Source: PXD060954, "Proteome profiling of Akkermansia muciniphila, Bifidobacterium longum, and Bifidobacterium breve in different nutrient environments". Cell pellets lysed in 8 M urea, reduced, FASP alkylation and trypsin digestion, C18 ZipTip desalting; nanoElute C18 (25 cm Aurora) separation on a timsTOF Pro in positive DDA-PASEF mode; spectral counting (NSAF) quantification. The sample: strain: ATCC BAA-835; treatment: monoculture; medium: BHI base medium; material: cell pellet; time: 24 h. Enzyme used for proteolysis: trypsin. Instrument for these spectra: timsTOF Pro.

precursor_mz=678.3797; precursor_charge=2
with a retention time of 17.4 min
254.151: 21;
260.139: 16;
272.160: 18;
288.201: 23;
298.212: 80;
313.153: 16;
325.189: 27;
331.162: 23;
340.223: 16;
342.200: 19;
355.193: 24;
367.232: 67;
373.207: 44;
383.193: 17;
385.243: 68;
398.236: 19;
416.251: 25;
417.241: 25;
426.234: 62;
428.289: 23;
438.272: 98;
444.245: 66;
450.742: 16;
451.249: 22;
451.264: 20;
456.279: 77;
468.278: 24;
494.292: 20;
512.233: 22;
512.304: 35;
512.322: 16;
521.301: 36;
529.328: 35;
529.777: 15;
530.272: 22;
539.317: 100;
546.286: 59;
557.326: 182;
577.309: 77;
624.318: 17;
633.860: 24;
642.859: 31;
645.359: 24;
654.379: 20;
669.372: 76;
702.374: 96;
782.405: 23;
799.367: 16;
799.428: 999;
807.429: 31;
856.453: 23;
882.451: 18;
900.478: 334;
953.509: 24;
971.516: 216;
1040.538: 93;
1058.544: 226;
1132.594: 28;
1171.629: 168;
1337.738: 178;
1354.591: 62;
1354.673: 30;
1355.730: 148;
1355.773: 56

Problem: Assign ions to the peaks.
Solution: 288.201: y_2 +IR, 417.241: y_3 +E, 546.286: y_4 +E, 645.359: y_5 +V, 702.374: y_6 +G, 799.428: y_7 +P, 900.478: y_8 +T, 450.742: y_8²⁺, 971.516: y_9 +A, 1058.544: y_10 +S, 529.777: y_10²⁺, 1171.629: y_11 +L, 642.859: y_12²⁺ +L, 298.212: b_3 +ALL, 385.243: b_4 +S, 456.279: b_5 +A, 557.326: b_6 +T, 654.379: b_7 +P, 782.405: y_7-NH3, 953.509: y_9-H2O, 1040.538: y_10-H2O, 577.309: y_11-H2O²⁺, 633.860: y_12-H2O²⁺, 367.232: b_4-H2O, 438.272: b_5-H2O, 539.317: b_6-H2O, 428.289: a_5, 529.328: a_6, 669.372: prec-H2O²⁺, 254.151: int PGV, 272.160: int LSA, 373.207: int LSAT, 383.193: int PGVE, 512.233: int PGVEE

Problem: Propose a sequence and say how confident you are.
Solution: ALLSATPGVEEIR
Confidence in the match: 0.99

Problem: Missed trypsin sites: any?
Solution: None present.